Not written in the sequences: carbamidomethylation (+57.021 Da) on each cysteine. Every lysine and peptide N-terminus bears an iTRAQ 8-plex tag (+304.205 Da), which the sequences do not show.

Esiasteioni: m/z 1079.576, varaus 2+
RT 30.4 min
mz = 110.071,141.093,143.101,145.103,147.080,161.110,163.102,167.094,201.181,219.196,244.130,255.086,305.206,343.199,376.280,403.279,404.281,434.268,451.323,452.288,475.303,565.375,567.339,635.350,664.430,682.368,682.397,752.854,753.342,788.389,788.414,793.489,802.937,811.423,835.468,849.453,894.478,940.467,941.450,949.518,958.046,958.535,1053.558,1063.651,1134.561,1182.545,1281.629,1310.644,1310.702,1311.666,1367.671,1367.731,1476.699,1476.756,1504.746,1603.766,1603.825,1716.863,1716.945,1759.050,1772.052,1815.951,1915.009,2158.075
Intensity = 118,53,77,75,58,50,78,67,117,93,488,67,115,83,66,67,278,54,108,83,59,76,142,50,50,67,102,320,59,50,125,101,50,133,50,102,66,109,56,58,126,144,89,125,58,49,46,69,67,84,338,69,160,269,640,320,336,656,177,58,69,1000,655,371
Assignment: VYDEELQEGHVLVVPQ
P(correct): 99%
Lower-ranked matches: none in contention
PTMs: only the fixed ones
Elemental formula: C90[13C]7H152N23[15N]O31
Intensity explained: 58%
Bonds covered: 13 of 15
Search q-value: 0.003
Observed mass: 2157.137 Da
Peptide ends: one end was not made by the enzyme
Order not fixed by the main ion series: Q7-E8, P15-Q16
Annotated peaks: Imm-H = 110.071; y2 = 244.130; y3 = 343.199; a1 = 376.280; b1 = 404.281; b2 = 567.339; b3 = 682.368; b10++ = 752.854; b4 = 811.423; b5 = 940.467; b6 = 1053.558; b8 = 1310.644; b9 = 1367.671; y13 = 1476.756; b10 = 1504.746; b11 = 1603.766; b12 = 1716.863; b13 = 1815.951; b14 = 1915.009

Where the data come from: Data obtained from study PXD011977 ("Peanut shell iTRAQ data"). The material is from Arachis hypogaea. Recorded for this sample: run type: fraction series; material: shell; extract: high-pH reversed-phase peptide fraction; itraq channels: mixed treatment conditions. Proteins were subjected to digestion with trypsin. The instrument was TripleTOF 5600.